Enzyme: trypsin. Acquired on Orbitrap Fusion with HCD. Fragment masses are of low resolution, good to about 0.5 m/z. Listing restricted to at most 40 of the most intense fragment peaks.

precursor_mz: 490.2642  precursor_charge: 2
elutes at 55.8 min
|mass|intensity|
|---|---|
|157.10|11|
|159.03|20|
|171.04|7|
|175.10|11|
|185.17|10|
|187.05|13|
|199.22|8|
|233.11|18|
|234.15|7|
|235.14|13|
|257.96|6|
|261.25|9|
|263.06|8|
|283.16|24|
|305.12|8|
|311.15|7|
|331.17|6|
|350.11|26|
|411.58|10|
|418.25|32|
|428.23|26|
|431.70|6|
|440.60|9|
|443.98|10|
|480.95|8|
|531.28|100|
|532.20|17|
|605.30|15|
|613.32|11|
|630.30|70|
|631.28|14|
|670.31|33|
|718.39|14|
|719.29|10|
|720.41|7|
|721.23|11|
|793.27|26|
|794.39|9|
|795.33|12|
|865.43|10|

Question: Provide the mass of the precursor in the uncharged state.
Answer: Take the m/z, subtract 1.00728, multiply what remains by 2, and you get 978.514 Da.

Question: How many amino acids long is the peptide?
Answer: Peptide length = 9 residues.

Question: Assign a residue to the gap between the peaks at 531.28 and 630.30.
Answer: The spacing of 99.02 matches valine (V), whose residue mass is 99.07.

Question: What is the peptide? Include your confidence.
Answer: DAYVLSGVR [firm, 99%]

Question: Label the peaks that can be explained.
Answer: 157.10 -> y1-H2O, 159.03 -> a2, 175.10 -> y1, 187.05 -> b2, 331.17 -> y3, 350.11 -> b3, 418.25 -> y4, 531.28 -> y5, 532.20 -> y5 isotope, 613.32 -> y6-NH3, 630.30 -> y6

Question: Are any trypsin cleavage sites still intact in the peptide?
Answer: Zero missed sites.

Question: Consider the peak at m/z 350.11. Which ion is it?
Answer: What appears at m/z 350.11 is b3, namely the first 3 residues (DAY), charge 1+.